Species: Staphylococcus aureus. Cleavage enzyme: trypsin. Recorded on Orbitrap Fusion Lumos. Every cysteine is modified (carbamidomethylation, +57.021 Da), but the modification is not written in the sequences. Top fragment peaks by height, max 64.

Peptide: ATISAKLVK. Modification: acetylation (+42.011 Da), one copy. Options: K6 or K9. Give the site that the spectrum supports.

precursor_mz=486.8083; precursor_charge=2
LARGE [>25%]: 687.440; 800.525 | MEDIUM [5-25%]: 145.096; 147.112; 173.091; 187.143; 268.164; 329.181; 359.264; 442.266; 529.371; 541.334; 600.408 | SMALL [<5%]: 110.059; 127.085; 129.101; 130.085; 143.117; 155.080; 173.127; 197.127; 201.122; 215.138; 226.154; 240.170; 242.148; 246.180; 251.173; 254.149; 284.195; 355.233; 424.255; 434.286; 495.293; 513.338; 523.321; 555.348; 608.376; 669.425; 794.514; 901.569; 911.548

The modification sits at K6, so the peptide is ATISAK[Acetyl]LVK. A fit to y1 at 147.112, y2 at 246.180 and y3 at 359.264 is obtained with K6 and not with K9.

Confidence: 90%
Annotation: 129.101 y1-H2O | 130.085 y1-NH3 | 143.117 immonium K(ac) | 145.096 a2 | 147.112 y1 | 155.080 b2-H2O | 173.091 b2 | 173.127 int. IS-CO | 187.143 int. TI-CO | 197.127 int. TI-H2O | 201.122 int. IS | 215.138 int. TI | 242.148 int. AK[Acetyl] | 246.180 y2 | 268.164 b3-H2O | 284.195 int. K[Acetyl]L | 329.181 int. SAK[Acetyl] | 355.233 int. AK[Acetyl]L | 359.264 y3 | 442.266 int. ISAK[Acetyl] | 529.371 y4 | 600.408 y5 | 669.425 y6-H2O | 687.440 y6 | 800.525 y7 | 901.569 y8